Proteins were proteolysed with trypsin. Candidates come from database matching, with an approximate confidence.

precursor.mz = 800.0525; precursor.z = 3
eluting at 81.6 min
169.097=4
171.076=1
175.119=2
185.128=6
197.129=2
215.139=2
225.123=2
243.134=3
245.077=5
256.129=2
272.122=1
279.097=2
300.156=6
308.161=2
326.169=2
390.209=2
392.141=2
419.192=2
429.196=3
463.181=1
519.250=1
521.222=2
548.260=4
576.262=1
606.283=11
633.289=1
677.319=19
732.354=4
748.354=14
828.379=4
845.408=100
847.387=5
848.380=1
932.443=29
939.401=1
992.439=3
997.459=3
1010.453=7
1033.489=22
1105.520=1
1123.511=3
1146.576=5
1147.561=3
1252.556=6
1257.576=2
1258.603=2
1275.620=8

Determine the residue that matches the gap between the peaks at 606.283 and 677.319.
Between the peaks lies a gap of 71.036, matching alanine (A), for which the residue mass is 71.037.

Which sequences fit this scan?
ALDEFGVDYIELTSPAASEQSR (prob. 0.99)

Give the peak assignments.
845.408 is y8, 932.443 is y9, 1033.489 is y10, 677.319 is y6, 748.354 is y7, 606.283 is y5, 1275.620 is y12, 1010.453 is b9, 1252.556 is b11, 185.128 is b2, 300.156 is b3, 847.387 is b8, 245.077 is int(DE), 1146.576 is y11, 732.354 is b7, 169.097 is int(PA), 828.379 is y8-NH3, 1123.511 is b10, 429.196 is b4, 992.439 is b9-H2O, 243.134 is int(IE), 390.209 is y3, 225.123 is int(IE-H2O), 1258.603 is y12-NH3, 215.139 is int(LT), 392.141 is int(DEF), 279.097 is int(DY), 256.129 is int(SPA), 521.222 is int(DYIE), 419.192 is int(FGVD), 175.119 is y1, 197.129 is int(LT-H2O), 633.289 is b6, 272.122 is int(GVD), 576.262 is b5, 519.250 is y4, 1105.520 is b10-H2O

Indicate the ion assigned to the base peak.
Identity of m/z 845.408: y8 - the last 8 residues (PAASEQSR), charge 1+.

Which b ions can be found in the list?
b2, b3, b4, b5, b6, b7, b8, b9, b10 and b11.